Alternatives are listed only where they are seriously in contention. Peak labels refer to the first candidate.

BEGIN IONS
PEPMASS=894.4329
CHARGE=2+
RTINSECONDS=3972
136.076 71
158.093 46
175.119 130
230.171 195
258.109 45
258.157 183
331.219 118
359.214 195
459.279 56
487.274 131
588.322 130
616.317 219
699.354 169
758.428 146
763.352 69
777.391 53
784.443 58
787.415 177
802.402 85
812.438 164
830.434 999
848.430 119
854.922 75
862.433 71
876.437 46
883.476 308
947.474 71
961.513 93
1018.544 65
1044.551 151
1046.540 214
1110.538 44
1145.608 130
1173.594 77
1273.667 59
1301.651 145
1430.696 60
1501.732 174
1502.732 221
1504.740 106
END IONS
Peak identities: 175.119 is y1+, 359.214 is b1+, 487.274 is b2+, 616.317 is b3+, 763.352 is b4+, 876.437 is b5+, 947.474 is b6+, 1110.538 is b7+, 158.093 is y1-NH3+, 258.157 is y2-CH4SO+, 777.391 is y6-CH4SO+, 848.430 is y7-CH4SO+, 961.513 is y8-CH4SO+, 699.354 is b4-CH4SO+, 812.438 is b5-CH4SO+, 883.476 is b6-CH4SO+, 1046.540 is b7-CH4SO+, 1145.608 is b8-CH4SO+, 1273.667 is b9-CH4SO+, 331.219 is a1+, 459.279 is a2+, 588.322 is a3+, 862.433 is p-CH4SO++, 136.076 is Imm-Y, 230.171 is cleaved tag
Proposed peptide: [TMT6plex]-EQEM[Oxidation]IAYVQEM[Oxidation]R
Assignment confidence: very high, 99%
Other candidates: none found
Calculated mass: 1786.8433 Da
Mass error: +4.5 ppm
Cleavages seen: 8 of 11
Neutral mass: 1786.851 Da

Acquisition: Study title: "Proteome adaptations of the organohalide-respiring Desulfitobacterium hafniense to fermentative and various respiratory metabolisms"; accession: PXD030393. The sample was taken from Desulfitobacterium hafniense DCB-2. Sample details: strain: DCB-2; material: cells; extract: OFF-Gel peptide fraction; fraction: 01. The digest was prepared with trypsin. Acquisition: HCD on Orbitrap Fusion Lumos.